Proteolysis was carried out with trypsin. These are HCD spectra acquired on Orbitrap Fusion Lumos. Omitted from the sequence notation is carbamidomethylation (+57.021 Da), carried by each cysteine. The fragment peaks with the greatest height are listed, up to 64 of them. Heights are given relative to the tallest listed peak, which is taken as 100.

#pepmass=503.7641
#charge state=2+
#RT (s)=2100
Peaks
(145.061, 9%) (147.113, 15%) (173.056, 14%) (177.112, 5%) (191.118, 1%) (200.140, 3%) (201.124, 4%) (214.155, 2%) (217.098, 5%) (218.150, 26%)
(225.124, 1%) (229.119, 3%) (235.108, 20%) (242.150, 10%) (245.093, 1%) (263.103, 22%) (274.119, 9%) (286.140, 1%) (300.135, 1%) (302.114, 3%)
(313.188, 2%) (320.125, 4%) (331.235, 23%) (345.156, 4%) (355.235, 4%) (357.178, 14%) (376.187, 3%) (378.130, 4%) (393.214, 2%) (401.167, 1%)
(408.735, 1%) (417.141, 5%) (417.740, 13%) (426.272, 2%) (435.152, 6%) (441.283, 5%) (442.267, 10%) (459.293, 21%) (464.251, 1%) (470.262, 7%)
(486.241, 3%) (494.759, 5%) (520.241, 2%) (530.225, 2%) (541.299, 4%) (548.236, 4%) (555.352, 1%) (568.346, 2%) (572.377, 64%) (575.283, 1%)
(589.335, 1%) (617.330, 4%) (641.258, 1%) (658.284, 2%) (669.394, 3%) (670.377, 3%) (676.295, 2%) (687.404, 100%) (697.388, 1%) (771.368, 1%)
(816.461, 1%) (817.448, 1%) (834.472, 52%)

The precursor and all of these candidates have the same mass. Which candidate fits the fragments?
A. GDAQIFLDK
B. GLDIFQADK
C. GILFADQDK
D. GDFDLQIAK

(D)
Number of matched b and y ions: 4 for A, 2 for B, 2 for C and 13 for D.

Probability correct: 0.99
Assigned peaks:
687.40: y6
572.38: y5
834.47: y7
218.15: y2
331.24: y3
263.10: internal-DF
459.29: y4
235.11: internal-DF-CO
147.11: y1
357.18: internal-DLQ
173.06: b2
417.74: y7^2+
242.15: internal-LQ
442.27: y4-NH3
145.06: a2
470.26: internal-DLQI
435.15: b4
494.76: precursor-H2O^2+
441.28: y4-H2O
417.14: b4-H2O
201.12: y2-NH3
355.24: internal-LQI
548.24: b5
378.13: internal-DFD
320.13: b3
376.19: internal-FDL
670.38: y6-NH3
229.12: internal-DL
200.14: y2-H2O
669.39: y6-H2O
302.11: b3-H2O
313.19: internal-QIA
426.27: internal-LQIA
520.24: a5
530.23: b5-H2O
658.28: b6-H2O
676.30: b6
214.16: internal-LQ-CO
816.46: y7-H2O
817.45: y7-NH3
408.74: y7-H2O^2+
771.37: b7-H2O
555.35: y5-NH3